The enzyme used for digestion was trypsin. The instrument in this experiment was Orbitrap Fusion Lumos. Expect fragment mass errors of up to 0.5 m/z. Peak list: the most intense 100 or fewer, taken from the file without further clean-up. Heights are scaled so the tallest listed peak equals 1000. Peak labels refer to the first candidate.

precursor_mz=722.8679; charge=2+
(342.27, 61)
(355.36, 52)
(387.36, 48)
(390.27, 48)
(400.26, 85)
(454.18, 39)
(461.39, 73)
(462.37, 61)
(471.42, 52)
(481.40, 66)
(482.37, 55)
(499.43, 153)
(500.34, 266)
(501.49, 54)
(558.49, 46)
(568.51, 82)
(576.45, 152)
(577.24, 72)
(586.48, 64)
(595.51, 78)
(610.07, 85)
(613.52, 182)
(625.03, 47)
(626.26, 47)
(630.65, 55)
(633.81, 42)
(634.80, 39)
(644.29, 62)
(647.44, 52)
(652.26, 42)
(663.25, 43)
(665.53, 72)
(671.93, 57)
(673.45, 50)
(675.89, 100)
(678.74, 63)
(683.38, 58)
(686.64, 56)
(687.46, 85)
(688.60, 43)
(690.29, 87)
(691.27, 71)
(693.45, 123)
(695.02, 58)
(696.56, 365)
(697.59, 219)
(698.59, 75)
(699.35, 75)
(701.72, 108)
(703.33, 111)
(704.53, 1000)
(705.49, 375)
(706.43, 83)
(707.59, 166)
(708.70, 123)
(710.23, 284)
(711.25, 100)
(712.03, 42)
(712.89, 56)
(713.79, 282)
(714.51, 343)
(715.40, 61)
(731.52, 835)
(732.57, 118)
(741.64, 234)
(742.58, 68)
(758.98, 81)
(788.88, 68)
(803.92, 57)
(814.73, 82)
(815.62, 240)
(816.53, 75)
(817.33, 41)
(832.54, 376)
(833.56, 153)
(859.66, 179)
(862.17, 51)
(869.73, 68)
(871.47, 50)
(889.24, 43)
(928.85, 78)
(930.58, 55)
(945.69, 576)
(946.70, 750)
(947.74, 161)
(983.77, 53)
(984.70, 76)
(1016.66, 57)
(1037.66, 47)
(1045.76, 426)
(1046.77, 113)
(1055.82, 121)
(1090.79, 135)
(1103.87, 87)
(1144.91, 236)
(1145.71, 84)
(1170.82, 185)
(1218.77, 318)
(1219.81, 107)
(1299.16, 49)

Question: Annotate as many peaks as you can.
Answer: y4 at 461.39; y5 +D at 576.45; y6 +A at 647.44; y7 +G at 704.53; y8 +Q at 832.54; y9 +I at 945.69; y10 +A at 1016.66; y11 +S at 1103.87; y12 +D at 1218.77; y12++ at 610.07; b5 at 500.34; b6 +I at 613.52; b7 +Q at 741.64; b9 +GA at 869.73; b10 +D at 984.70; b11 +A at 1055.82; b12 +D at 1170.82; y5-H2O at 558.49; y7-NH3 at 687.46; b6-H2O at 595.51; b11-H2O at 1037.66; b5 isotope at 501.49; y7-NH3 isotope at 688.60; y7 isotope at 705.49; b7 isotope at 742.58; y8 isotope at 833.56; y12 isotope at 1219.81

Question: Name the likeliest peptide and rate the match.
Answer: LIDSAIQGADADQK
Conf.: 0.99
Next best: none close

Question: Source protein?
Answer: BEACH domain-containing protein (SELMODRAFT_60006, D8R527), residues 25 to 38; the same sequence is also encoded elsewhere (other genes: 1).

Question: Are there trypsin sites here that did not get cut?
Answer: No missed sites.

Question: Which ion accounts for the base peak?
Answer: The identity of the m/z 704.53 peak is y7: the last 7 residues (GADADQK), charge 1+.

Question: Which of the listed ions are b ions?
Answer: b5, b6, b7, b9, b10, b11 and b12.